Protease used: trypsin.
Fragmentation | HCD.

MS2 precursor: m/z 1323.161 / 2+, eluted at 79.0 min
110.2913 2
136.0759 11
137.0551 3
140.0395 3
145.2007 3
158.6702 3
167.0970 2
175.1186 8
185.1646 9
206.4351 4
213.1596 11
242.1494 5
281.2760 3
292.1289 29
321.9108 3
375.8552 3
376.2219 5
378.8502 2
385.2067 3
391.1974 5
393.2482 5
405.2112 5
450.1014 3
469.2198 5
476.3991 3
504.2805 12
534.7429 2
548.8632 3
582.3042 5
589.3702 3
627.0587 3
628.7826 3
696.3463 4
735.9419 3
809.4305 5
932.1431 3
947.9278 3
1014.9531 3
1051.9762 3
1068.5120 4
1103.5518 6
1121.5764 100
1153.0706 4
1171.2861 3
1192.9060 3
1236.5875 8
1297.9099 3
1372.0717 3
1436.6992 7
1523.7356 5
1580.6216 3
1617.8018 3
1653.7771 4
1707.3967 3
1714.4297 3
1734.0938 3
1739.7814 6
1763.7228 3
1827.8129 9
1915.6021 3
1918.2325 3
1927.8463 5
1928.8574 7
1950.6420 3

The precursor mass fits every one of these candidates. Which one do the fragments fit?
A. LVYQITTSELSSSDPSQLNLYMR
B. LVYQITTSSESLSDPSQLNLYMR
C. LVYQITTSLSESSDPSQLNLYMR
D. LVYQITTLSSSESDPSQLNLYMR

B: LVYQITTSSESLSDPSQLNLYMR.

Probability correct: 0.99
Annotation:
175.12 → y1
469.22 → y3
582.30 → y4
696.35 → y5
809.43 → y6
1121.58 → y9
1236.59 → y10
1436.70 → y12
1523.74 → y13
213.16 → b2
376.22 → b3
504.28 → b4
1103.55 → y9-H2O
185.16 → a2
242.15 → int(QI)
292.13 → int(YQ)
391.20 → int(VYQ)
405.21 → int(YQI)
136.08 → imm. Y